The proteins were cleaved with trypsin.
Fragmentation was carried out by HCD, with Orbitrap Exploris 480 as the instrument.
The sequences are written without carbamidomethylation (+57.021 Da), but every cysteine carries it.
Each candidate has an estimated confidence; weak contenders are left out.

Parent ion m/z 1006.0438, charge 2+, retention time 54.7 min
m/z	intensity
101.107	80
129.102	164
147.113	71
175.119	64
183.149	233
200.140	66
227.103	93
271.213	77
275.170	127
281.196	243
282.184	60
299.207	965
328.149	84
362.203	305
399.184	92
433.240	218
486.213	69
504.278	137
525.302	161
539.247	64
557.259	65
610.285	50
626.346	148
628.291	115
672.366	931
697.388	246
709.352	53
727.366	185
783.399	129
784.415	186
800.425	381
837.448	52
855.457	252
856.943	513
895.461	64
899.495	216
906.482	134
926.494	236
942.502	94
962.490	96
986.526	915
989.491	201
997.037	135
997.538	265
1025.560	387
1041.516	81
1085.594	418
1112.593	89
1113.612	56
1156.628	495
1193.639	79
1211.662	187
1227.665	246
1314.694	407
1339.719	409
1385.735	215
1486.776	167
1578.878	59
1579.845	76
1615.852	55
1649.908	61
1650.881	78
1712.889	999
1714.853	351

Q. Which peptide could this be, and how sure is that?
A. KAVPETASAAVSVQPAAASGAK, very strong, 99%

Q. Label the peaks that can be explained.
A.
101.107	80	a1
129.102	164	y1-H2O
147.113	71	y1
175.119	64	unassigned
183.149	233	unassigned
200.140	66	b2
227.103	93	int. PE
271.213	77	a3
275.170	127	y3
281.196	243	b3-H2O
282.184	60	b3-NH3
299.207	965	b3
328.149	84	int. PET
362.203	305	y4
399.184	92	int. PETA
433.240	218	y5
486.213	69	unassigned
504.278	137	y6
525.302	161	b5
539.247	64	unassigned
557.259	65	int. PETASA
610.285	50	unassigned
626.346	148	b6
628.291	115	unassigned
672.366	931	y8
697.388	246	b7
709.352	53	unassigned
727.366	185	unassigned
783.399	129	y9-NH3
784.415	186	b8
800.425	381	y9
837.448	52	b9-H2O
855.457	252	b9
856.943	513	y19++
895.461	64	unassigned
899.495	216	y10
906.482	134	y20++
926.494	236	b10
942.502	94	unassigned
962.490	96	unassigned
986.526	915	y11
989.491	201	unassigned
997.037	135	precursor-H2O++
997.538	265	precursor-NH3++
1025.560	387	b11
1041.516	81	unassigned
1085.594	418	y12
1112.593	89	b12
1113.612	56	unassigned
1156.628	495	y13
1193.639	79	b13-H2O
1211.662	187	b13
1227.665	246	y14
1314.694	407	y15
1339.719	409	b14
1385.735	215	y16
1486.776	167	y17
1578.878	59	unassigned
1579.845	76	unassigned
1615.852	55	unassigned
1649.908	61	unassigned
1650.881	78	unassigned
1712.889	999	y19
1714.853	351	unassigned

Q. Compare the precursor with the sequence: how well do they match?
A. m/z (calc) = 1006.0446; error = -0.8 ppm.

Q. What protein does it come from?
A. Transcriptional regulator (pRL90049, Q1M8L4, Rhizobium johnstonii), residues 119 to 140; it is shared, with other genes numbering 1.